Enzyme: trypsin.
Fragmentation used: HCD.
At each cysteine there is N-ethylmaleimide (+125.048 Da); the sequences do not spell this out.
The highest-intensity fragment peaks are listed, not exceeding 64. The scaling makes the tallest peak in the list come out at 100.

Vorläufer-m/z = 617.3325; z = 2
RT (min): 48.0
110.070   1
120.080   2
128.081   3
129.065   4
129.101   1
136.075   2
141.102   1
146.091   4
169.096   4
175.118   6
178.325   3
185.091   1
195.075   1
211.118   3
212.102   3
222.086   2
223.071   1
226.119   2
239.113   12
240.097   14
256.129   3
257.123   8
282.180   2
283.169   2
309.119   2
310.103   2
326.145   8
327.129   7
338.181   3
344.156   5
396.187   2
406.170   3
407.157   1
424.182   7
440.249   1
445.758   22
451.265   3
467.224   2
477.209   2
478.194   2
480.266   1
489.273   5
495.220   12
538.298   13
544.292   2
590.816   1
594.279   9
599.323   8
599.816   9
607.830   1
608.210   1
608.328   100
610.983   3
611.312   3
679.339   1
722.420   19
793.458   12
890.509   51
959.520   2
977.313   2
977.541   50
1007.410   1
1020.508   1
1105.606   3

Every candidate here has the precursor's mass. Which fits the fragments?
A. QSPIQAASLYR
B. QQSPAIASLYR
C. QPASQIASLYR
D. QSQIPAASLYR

Best fit: B
Matched fragment ions of the b and y series: 5 for A, 13 for B, 7 for C and 8 for D.

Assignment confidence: very strong, 99%
Peak labels:
| m/z | ion |
|---|---|
| 136.075 | immonium Y |
| 141.102 | internal PA-CO |
| 169.096 | internal PA |
| 175.118 | y1+ |
| 185.091 | internal SP |
| 239.113 | b2-H2O+ |
| 240.097 | b2-NH3+ |
| 256.129 | internal SPA |
| 257.123 | b2+ |
| 282.180 | internal PAI |
| 326.145 | b3-H2O+ |
| 327.129 | b3-NH3+ |
| 338.181 | y2+ |
| 344.156 | b3+ |
| 424.182 | b4-NH3+ |
| 440.249 | internal PAIAS |
| 445.758 | y8++ |
| 451.265 | y3+ |
| 480.266 | y9-H2O++ |
| 489.273 | y9++ |
| 495.220 | b5-NH3+ |
| 538.298 | y4+ |
| 544.292 | y10-H2O++ |
| 608.328 | parent-H2O++ |
| 679.339 | b7-NH3+ |
| 722.420 | y6+ |
| 793.458 | y7+ |
| 890.509 | y8+ |
| 977.541 | y9+ |
| 1105.606 | y10+ |